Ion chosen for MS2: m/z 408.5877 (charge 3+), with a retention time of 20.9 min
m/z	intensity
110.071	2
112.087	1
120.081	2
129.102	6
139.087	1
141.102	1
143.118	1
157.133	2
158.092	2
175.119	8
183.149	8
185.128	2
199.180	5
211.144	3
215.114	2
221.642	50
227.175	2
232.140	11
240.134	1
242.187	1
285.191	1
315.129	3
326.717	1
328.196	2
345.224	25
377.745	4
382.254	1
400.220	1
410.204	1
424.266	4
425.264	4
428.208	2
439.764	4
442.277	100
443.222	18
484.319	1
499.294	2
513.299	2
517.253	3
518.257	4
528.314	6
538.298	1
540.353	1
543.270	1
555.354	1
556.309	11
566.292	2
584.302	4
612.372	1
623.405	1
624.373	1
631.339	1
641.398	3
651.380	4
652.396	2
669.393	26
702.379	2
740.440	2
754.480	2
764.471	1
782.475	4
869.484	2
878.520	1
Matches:
1. LLKEAGGIPLGR (0.99)
Formula: C55H98N16O15
Mass error: +1.2 ppm
Explained intensity: 73%
Backbone bonds with an ion: 10 of 11
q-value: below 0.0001
Precursor neutral mass: 1222.741 Da
Order not fixed by the main ion series: none
Fragment ions:
  112.087 R-NH3 immonium
  158.092 y1-NH3
  175.119 y1
  183.149 internal-IP-CO
  199.180 a2
  211.144 internal-IP
  215.114 y2-NH3
  221.642 y4++
  227.175 b2
  232.140 y2
  242.187 internal-LK
  315.129 internal-EAGG
  328.196 y3-NH3
  345.224 y3
  424.266 y4-H2O
  442.277 y4
  499.294 y10++
  555.354 b5
  612.372 b6
  641.398 a7
  651.380 b7-H2O
  669.393 b7
  740.440 y8
  754.480 a8
  764.471 b8-H2O
  782.475 b8
  869.484 y9

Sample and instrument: Species sampled: Akkermansia muciniphila ATCC BAA-835. The sample: strain: MucT (ATCC BAA-835); material: cells; medium: basal medium; treatment: vehicle control; time: 21 h. Cleavage enzyme: trypsin. MS instrument: Orbitrap Exploris 480 | fragmentation: HCD.